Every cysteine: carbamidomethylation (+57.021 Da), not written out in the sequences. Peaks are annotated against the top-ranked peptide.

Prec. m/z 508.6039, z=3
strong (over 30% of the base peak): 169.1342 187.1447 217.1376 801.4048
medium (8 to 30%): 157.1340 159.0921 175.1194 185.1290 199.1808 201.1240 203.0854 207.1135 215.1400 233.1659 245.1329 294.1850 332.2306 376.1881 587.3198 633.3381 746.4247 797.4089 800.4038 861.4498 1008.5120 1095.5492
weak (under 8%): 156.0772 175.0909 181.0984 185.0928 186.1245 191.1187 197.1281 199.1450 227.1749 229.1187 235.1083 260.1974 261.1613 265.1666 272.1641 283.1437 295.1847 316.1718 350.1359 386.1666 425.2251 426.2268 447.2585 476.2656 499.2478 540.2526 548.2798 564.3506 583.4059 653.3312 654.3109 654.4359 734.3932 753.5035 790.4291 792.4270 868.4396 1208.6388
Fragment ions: 217.1376 [a2], 1095.5492 [y9], 159.0921 [imm W], 376.1881 [int. FDL], 861.4498 [y7], 633.3381 [y5], 245.1329 [b2], 332.2306 [y3], 746.4247 [y6], 1008.5120 [y8], 447.2585 [y4], 350.1359 [int. SFD], 316.1718 [b3], 548.2798 [y9²⁺], 1208.6388 [y10], 272.1641 [int. ALS]
Call: LMALSFDLWDGKK (prob. 99%)
Molecular formula: C71H110N16O19S
Mass error: +2.9 ppm
Bond coverage: 9 of 12
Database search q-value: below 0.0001
Observed mass: 1522.790 Da

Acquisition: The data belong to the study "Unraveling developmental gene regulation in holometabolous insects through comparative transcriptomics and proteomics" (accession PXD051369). Organism: Bombyx mori. Conditions of this sample: material: whole animal; time: pupa, day 3 post-pupation; stage: pupa. Digestion was done with trypsin. Precursors were fragmented using HCD; instrument: Orbitrap Exploris 480.